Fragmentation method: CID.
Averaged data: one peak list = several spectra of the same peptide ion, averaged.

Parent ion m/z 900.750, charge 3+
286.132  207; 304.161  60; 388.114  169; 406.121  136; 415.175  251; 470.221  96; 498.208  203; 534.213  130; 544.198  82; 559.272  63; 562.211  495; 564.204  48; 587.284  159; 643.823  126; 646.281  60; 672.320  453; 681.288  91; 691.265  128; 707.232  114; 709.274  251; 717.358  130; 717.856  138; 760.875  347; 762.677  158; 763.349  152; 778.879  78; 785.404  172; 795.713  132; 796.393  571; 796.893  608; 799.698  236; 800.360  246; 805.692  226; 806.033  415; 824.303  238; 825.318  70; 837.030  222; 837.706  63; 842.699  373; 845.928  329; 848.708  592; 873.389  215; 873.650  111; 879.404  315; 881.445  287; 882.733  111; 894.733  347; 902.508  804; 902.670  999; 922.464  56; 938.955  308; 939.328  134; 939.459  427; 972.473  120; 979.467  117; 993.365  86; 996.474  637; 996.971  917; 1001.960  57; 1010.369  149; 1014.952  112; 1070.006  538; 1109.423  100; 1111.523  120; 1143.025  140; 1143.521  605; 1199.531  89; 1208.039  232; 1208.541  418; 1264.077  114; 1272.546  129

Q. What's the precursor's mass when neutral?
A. 2699.228 Da = 3 × (m/z − 1.00728).

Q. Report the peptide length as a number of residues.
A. It contains 25 residues.

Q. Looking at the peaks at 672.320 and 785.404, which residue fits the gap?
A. The distance between the peaks is 113.084, which fits the residue mass of leucine or isoleucine (L/I), 113.084.

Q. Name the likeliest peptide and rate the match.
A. GVEEM(ox)FDDAVASFIGHGHLPAAEER (very high, 99%)

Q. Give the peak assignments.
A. 286.132 is b3 | 304.161 is y2 | 388.114 is EEM(ox)-H2O internal | 406.121 is EEM(ox) internal | 415.175 is b4 | 498.208 is b5-CH4SO | 534.213 is a5 | 544.198 is b5-H2O | 562.211 is b5 | 587.284 is y11^2 | 643.823 is y12^2 | 672.320 is y6 | 681.288 is a6 | 691.265 is b6-H2O | 709.274 is b6 | 717.358 is y13^2 | 717.856 is y13^2+i | 760.875 is y14^2 | 785.404 is y7 | 796.393 is y15^2 | 796.893 is y15^2+i | 805.692 is y22^3 | 806.033 is y22^3+i | 824.303 is b7 | 825.318 is b7+i | 845.928 is y16^2 | 848.708 is y23^3 | 879.404 is p-CH4SO^3 | 881.445 is y17^2 | 894.733 is p-H2O^3 | 922.464 is y8 | 938.955 is y18^2 | 939.328 is b8 | 939.459 is y18^2+i | 979.467 is y9 | 996.474 is y19^2 | 996.971 is y19^2+i | 1010.369 is b9 | 1014.952 is b19^2 | 1070.006 is y20^2 | 1109.423 is b10 | 1111.523 is y21-CH4SO^2 | 1143.521 is y21^2 | 1199.531 is y22-NH3^2 | 1208.039 is y22^2 | 1208.541 is y22^2+i | 1272.546 is y23^2